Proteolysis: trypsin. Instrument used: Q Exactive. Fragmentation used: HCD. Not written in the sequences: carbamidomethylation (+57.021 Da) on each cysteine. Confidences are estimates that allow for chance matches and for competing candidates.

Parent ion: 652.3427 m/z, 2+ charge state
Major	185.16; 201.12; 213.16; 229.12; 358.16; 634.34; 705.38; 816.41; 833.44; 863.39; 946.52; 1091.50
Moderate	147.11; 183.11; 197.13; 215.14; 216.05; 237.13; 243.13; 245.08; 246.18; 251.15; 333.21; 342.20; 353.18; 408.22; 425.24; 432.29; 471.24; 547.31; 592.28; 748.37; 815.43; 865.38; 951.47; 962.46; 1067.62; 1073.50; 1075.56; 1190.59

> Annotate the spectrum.
y1 +K at 147.11, y2 +V at 246.18, y3 +S at 333.21, y5 +DV at 547.31, y6 +S at 634.34, y7 +A at 705.38, y8 +Q at 833.44, y9 +L at 946.52, y10 +E at 1075.56, y11 +D at 1190.59, b2 +LD at 229.12, b3 +E at 358.16, b4 +L at 471.24, y8-NH3 at 816.41, y8-H2O++ at 408.22, a2 at 201.12, int(EL-CO) at 215.14, int(EL) at 243.13, int(DE) at 245.08

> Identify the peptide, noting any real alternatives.
LDELQASDVSVK
Confidence in the match: 99%

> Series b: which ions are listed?
b2, b3 and b4.